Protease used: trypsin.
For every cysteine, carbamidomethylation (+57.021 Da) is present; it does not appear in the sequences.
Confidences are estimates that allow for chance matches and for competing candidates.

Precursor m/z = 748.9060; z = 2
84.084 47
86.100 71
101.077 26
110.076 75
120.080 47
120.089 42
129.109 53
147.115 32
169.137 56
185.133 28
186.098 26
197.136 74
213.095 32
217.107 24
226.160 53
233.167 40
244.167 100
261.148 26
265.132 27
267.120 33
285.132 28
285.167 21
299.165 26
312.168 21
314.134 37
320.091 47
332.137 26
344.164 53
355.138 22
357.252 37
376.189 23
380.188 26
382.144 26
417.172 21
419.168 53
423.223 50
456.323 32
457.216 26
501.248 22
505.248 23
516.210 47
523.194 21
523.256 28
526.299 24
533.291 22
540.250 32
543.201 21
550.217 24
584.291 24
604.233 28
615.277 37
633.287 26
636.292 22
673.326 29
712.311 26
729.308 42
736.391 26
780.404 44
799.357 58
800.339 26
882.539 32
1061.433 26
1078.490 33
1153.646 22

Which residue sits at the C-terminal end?
K, lysine.

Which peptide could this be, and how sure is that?
* PVM[Oxidation]GDVNAIQVLPK (very high)

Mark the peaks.
y2 at 244.167 | b2 at 197.136 | a2 at 169.137 | b3 at 344.164 | internal-M[Oxidation]GD at 320.091 | b5 at 516.210 | b7 at 729.308 | y3 at 357.252 | b6 at 615.277 | y4 at 456.323 | y1 at 147.115 | y8 at 882.539 | b7-NH3 at 712.311 | b8 at 800.339 | y11 at 1153.646

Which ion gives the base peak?
m/z 244.167 is y2: the last 2 residues (PK), charge 1+.